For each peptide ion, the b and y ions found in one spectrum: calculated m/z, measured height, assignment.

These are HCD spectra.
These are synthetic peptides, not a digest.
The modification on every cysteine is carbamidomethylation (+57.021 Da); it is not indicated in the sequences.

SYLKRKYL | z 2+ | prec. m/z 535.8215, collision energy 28
m=470.274 h=100 = b7^2
m=820.540 h=100 = y6
m=410.774 h=90 = y6^2
m=707.456 h=70 = y5
m=251.103 h=60 = b2
m=388.742 h=30 = b6^2
m=492.305 h=30 = y7^2
m=579.361 h=30 = y4
m=776.478 h=30 = b6
m=295.165 h=20 = y2

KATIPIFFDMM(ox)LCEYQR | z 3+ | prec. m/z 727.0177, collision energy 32
m=755.314 h=100 = y5
m=868.398 h=60 = y6
m=414.271 h=40 = b4
m=595.283 h=30 = y4
m=624.408 h=30 = b6
m=771.476 h=28 = b7
m=1033.572 h=26 = b9
m=466.241 h=24 = y3
m=175.119 h=22 = y1
m=303.178 h=13 = y2
m=1015.434 h=10 = y7
m=1164.612 h=8 = b10
m=1261.501 h=8 = y9
m=378.161 h=6 = y5^2
m=883.391 h=6 = y13^2
m=1146.474 h=6 = y8
m=1311.648 h=6 = b11
m=200.139 h=5 = b2
m=918.545 h=5 = b8
m=511.324 h=4 = b5
m=517.289 h=4 = b9^2
m=656.327 h=4 = b11^2
m=1408.569 h=4 = y10
m=301.187 h=3 = b3
m=434.703 h=3 = y6^2
m=508.220 h=3 = y7^2
m=256.166 h=1 = b5^2
m=582.810 h=1 = b10^2
m=1424.732 h=1 = b12
m=1555.638 h=1 = y11

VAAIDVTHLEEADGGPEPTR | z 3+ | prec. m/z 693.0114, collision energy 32
m=171.113 h=100 = b2
m=713.358 h=69 = y7
m=953.961 h=67 = y18^2
m=242.150 h=54 = b3
m=861.900 h=47 = y16^2
m=1157.507 h=47 = y11
m=373.219 h=44 = y3
m=989.479 h=41 = y19^2
m=704.329 h=40 = y13^2
m=1270.591 h=40 = y12
m=300.161 h=32 = y5^2
m=918.442 h=30 = y17^2
m=599.315 h=28 = y5
m=828.385 h=26 = y8
m=899.422 h=24 = y9
m=1028.464 h=24 = y10
m=754.852 h=21 = y14^2
m=1407.650 h=18 = y13
m=656.336 h=17 = y6
m=804.387 h=15 = y15^2
m=1508.698 h=12 = y14
m=175.119 h=9 = y1
m=852.907 h=7 = b17^2
m=470.261 h=5 = b5
m=502.262 h=5 = y4
m=1049.563 h=4 = b10
m=328.672 h=3 = y6^2
m=355.234 h=3 = b4
m=357.182 h=3 = y7^2
m=1178.605 h=3 = b11
m=807.436 h=2 = b8
m=920.520 h=2 = b9
m=1249.642 h=2 = b12
m=276.167 h=1 = y2
m=901.434 h=1 = b18^2

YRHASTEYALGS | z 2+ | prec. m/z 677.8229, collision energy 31
m=540.249 h=100 = b9^2
m=504.730 h=77 = b8^2
m=1079.490 h=48 = b9
m=423.199 h=36 = b7^2
m=845.390 h=26 = b7
m=1008.453 h=16 = b8
m=596.791 h=15 = b10^2
m=163.071 h=8 = y2
m=276.155 h=8 = y3
m=625.302 h=7 = b11^2
m=1192.575 h=7 = b10
m=528.268 h=5 = b4
m=615.300 h=4 = b5
m=320.172 h=3 = b2
m=457.231 h=3 = b3
m=716.347 h=3 = b6
m=106.050 h=2 = y1
m=347.193 h=2 = y4
m=358.677 h=2 = b6^2
m=510.256 h=2 = y5
m=518.241 h=2 = y10^2

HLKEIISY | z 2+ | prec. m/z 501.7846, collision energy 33
m=182.081 h=100 = y1
m=269.113 h=75 = y2
m=621.372 h=40 = b5
m=251.150 h=32 = b2
m=734.456 h=24 = b6
m=508.288 h=19 = b4
m=311.190 h=10 = b5^2
m=411.248 h=7 = b7^2
m=379.245 h=6 = b3
m=821.488 h=6 = b7
m=367.732 h=5 = b6^2
m=752.419 h=4 = y6
m=382.197 h=2 = y3
m=865.503 h=2 = y7

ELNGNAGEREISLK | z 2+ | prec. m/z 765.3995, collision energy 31
m=1173.622 h=100 = y11
m=147.113 h=85 = y1
m=347.229 h=64 = y3
m=931.521 h=51 = y8
m=1183.570 h=41 = b11
m=1002.558 h=40 = y9
m=260.197 h=39 = y2
m=1270.602 h=37 = b12
m=1383.686 h=36 = b13
m=587.315 h=35 = y11^2
m=1116.601 h=31 = y10
m=1070.486 h=29 = b10
m=460.313 h=22 = y4
m=745.457 h=18 = y6
m=357.177 h=15 = b3
m=558.804 h=15 = y10^2
m=700.878 h=14 = y13^2
m=414.198 h=13 = b4
m=599.278 h=10 = b6
m=874.499 h=10 = y7
m=941.444 h=9 = b9
m=243.134 h=5 = b2
m=528.241 h=5 = b5
m=535.747 h=5 = b10^2
m=692.347 h=5 = b13^2

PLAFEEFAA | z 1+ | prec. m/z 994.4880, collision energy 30
m=282.181 h=100 = b3
m=687.335 h=56 = b6
m=211.144 h=48 = b2
m=558.292 h=42 = b5
m=429.250 h=30 = b4
m=834.403 h=24 = b7
m=905.440 h=7 = b8

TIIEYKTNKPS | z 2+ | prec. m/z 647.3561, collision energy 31
m=203.103 h=100 = y2
m=215.139 h=79 = b2
m=540.290 h=70 = y9^2
m=1079.573 h=44 = y9
m=966.489 h=32 = y8
m=837.446 h=26 = y7
m=328.223 h=16 = b3
m=457.266 h=16 = b4
m=1091.609 h=15 = b9
m=546.288 h=14 = y5
m=674.383 h=14 = y6
m=483.748 h=8 = y8^2
m=331.198 h=7 = y3
m=419.227 h=7 = y7^2
m=596.832 h=7 = y10^2
m=849.472 h=6 = b7
m=620.329 h=5 = b5
m=963.515 h=5 = b8
m=445.241 h=4 = y4
m=594.835 h=3 = b10^2
m=748.424 h=3 = b6

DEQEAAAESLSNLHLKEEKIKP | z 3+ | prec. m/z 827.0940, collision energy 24
m=954.033 h=100 = y17^2
m=989.552 h=81 = y18^2
m=918.515 h=80 = y16^2
m=882.996 h=50 = y15^2
m=1054.073 h=48 = y19^2
m=502.178 h=28 = b4
m=818.475 h=23 = y14^2
m=373.135 h=22 = b3
m=573.215 h=20 = b5
m=644.252 h=17 = b6
m=718.417 h=17 = y12^2
m=245.077 h=15 = b2
m=1118.103 h=15 = y20^2
m=715.289 h=13 = b7
m=1182.624 h=12 = y21^2
m=244.166 h=7 = y2
m=116.071 h=6 = y1

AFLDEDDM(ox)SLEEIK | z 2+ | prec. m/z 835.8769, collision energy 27
m=219.113 h=100 = b2
m=1339.557 h=82 = y11
m=1095.487 h=54 = y9
m=726.824 h=50 = y12^2
m=1224.530 h=41 = y10
m=518.282 h=27 = y4
m=1452.641 h=27 = y12
m=147.113 h=26 = y1
m=332.197 h=26 = b3
m=980.461 h=26 = y8
m=260.197 h=23 = y2
m=718.398 h=22 = y6
m=389.239 h=20 = y3
m=447.224 h=17 = b4
m=865.434 h=17 = y7
m=800.358 h=11 = y13^2
m=631.366 h=8 = y5
m=576.266 h=7 = b5
m=670.282 h=4 = y11^2
m=691.293 h=4 = b6
m=806.320 h=4 = b7
m=1282.514 h=4 = b11
m=1411.557 h=4 = b12
m=612.769 h=3 = y10^2
m=953.356 h=3 = b8
m=1153.472 h=2 = b10

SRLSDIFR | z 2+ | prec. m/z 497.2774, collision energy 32
m=559.283 h=100 = b5
m=435.271 h=69 = y3
m=750.414 h=50 = y6
m=175.119 h=38 = y1
m=637.330 h=31 = y5
m=672.367 h=31 = b6
m=819.436 h=19 = b7
m=244.140 h=12 = b2
m=550.298 h=6 = y4

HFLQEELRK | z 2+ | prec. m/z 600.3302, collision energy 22
m=915.526 h=100 = y7
m=285.135 h=93 = b2
m=531.801 h=45 = y8^2
m=527.277 h=36 = b8^2
m=1062.594 h=36 = y8
m=802.442 h=23 = y6
m=416.298 h=21 = y3
m=398.219 h=16 = b3
m=784.362 h=16 = b6
m=545.341 h=11 = y4
m=674.383 h=10 = y5
m=655.320 h=9 = b5
m=526.277 h=8 = b4
m=147.113 h=3 = y1
m=303.214 h=3 = y2

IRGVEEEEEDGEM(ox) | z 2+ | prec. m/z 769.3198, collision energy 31
m=166.053 h=100 = y1
m=1372.586 h=40 = b12
m=1186.522 h=35 = b10
m=1071.495 h=29 = b9
m=942.453 h=26 = b8
m=813.410 h=22 = b7
m=1243.544 h=22 = b11
m=555.325 h=16 = b5
m=684.367 h=16 = b6
m=352.117 h=14 = y3
m=467.144 h=12 = y4
m=426.282 h=10 = b4
m=295.096 h=8 = y2
m=270.192 h=5 = b2
m=622.276 h=4 = b11^2
m=593.765 h=3 = b10^2
m=596.187 h=3 = y5
m=725.229 h=2 = y6
m=536.251 h=1 = b9^2
m=686.797 h=1 = b12^2

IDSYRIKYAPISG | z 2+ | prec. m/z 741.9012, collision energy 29
m=1110.594 h=100 = b9
m=373.208 h=85 = y4
m=660.869 h=63 = b11^2
m=627.846 h=47 = y11^2
m=604.327 h=32 = b10^2
m=1039.557 h=24 = b8
m=704.385 h=22 = b12^2
m=876.494 h=22 = b7
m=444.245 h=19 = y5
m=555.801 h=19 = b9^2
m=229.118 h=17 = b2
m=635.315 h=13 = b5
m=748.399 h=11 = b6
m=1207.647 h=11 = b10
m=163.071 h=9 = y2
m=685.359 h=7 = y12^2
m=276.155 h=5 = y3
m=607.309 h=5 = y6
m=316.150 h=4 = b3
m=735.404 h=4 = y7
m=1254.684 h=4 = y11
m=520.282 h=3 = b8^2
m=1320.731 h=3 = b11
m=584.330 h=2 = y10^2
m=848.488 h=2 = y8
m=1004.589 h=2 = y9
m=1369.711 h=2 = y12